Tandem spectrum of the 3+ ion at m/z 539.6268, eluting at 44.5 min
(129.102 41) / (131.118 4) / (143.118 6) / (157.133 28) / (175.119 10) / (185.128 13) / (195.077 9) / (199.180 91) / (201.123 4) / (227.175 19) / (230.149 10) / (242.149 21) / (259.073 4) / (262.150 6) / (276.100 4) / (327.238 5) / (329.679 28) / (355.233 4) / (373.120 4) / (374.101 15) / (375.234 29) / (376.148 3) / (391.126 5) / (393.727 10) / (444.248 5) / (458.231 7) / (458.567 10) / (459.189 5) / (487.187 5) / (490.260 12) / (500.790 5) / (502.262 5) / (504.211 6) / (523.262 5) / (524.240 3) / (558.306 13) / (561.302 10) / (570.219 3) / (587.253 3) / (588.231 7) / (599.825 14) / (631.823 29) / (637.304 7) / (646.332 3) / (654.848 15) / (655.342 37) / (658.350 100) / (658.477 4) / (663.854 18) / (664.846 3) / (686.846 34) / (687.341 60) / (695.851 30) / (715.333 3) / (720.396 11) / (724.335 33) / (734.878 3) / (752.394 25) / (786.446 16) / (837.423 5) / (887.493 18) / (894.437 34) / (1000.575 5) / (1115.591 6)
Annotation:
ion	m/z
y(1)	175.119
a(2)	199.180
int. IS	201.123
b(2)	227.175
int. TK	230.149
y(2)	262.150
int. QM[+15.9949]	276.100
a(3)	327.238
y(6)(2+)	329.679
b(3)	355.233
y(3)	375.234
int. QM[+15.9949]D	391.126
y(7)(2+)	393.727
y(8)(2+)	444.248
y(4)	490.260
y(9)(2+)	500.790
b(4)	502.262
int. LQM[+15.9949]D	504.211
y(10)(2+)	558.306
y(5)	561.302
y(11)-64(2+)	599.825
y(11)(2+)	631.823
y(6)	658.350
y(12)-64(2+)	663.854
y(12)-18(2+)	686.846
y(12)-17(2+)	687.341
y(12)(2+)	695.851
y(13)-64(2+)	720.396
y(13)(2+)	752.394
y(7)	786.446
y(8)	887.493
y(9)	1000.575
Hits: {"LLQM[+15.9949]DLTKPADISR": "high, 99%"}
Mods: oxidation on M4 | Formula: C69H121N19O23S | Calculated monoisotopic mass: 1615.8603 Da | Explained intensity: 65% | Protein: 11-beta-hydroxysteroid dehydrogenase type 2 (HSD11B2, F1N3U0) | Residues: 134-147 | Taxon: Bos taurus | Measured neutral mass: 1615.859 Da | Order not fixed by the main ion series: none
Probably mixed in: ALGLSNFNSR, charge 2, m/z 539.78; its peaks: b(2) 185.128, b(3) 242.149, y(4) 523.262, y(5) 637.304, y(6) 724.335, y(7) 837.423, y(8) 894.437

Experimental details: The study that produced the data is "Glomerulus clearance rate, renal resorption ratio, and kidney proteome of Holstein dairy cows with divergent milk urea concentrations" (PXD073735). The biological material was derived from Bos taurus. Conditions of this sample: strain: German Holstein; material: kidney cortex and medulla; medium: total mixed ration, 15% crude protein. Peptides were generated by digestion with trypsin. The spectra were recorded on Q Exactive HF.